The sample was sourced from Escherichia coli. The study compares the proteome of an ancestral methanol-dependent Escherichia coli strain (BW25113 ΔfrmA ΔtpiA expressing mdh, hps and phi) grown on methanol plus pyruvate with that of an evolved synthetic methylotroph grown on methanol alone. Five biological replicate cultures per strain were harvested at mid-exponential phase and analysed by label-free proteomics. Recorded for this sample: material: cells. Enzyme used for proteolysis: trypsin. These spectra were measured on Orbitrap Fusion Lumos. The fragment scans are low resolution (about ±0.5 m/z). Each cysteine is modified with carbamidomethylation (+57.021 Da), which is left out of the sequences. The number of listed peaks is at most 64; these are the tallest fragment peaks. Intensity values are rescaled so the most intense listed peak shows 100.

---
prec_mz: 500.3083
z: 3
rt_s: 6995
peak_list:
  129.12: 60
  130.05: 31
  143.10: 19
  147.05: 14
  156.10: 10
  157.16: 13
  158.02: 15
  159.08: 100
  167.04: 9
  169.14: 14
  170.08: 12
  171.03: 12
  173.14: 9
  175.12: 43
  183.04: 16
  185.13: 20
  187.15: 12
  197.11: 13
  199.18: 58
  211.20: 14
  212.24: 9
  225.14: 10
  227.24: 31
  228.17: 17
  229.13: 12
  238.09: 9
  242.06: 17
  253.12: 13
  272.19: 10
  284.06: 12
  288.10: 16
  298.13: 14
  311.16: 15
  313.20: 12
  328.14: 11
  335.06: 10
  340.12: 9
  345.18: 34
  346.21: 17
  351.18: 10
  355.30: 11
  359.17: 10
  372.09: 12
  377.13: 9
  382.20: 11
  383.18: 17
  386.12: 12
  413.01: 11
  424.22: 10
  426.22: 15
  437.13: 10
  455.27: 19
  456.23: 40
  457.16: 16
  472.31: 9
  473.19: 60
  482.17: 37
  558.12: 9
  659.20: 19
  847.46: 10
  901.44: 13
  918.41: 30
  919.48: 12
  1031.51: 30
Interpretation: ILIKLASTWQGIR
Assignment confidence: secure, 99%
Lower-ranked matches: none
PTMs: none | Calculated mass: 1497.9031 Da | Precursor mass error: -0.0 ppm | Share of listed intensity explained: 48% | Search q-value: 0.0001 | Source protein: Transaldolase B (talB, P0A871) | Residues: 129-141 | Taxon: Escherichia coli
Ion assignments:
W immonium	159.08
y4	473.19
a2	199.18
y1	175.12
y4-17	456.23
y3	345.18
b2	227.24
y9	1031.51
y8	918.41
y5	659.20
y4-18	455.27
y4-17+i	457.16
y2	288.10
y1-17	158.02
y8-17	901.44
y8+i	919.48
y3-17	328.14
y7	847.46
y7^2	424.22
y3^2	173.14
b3	340.12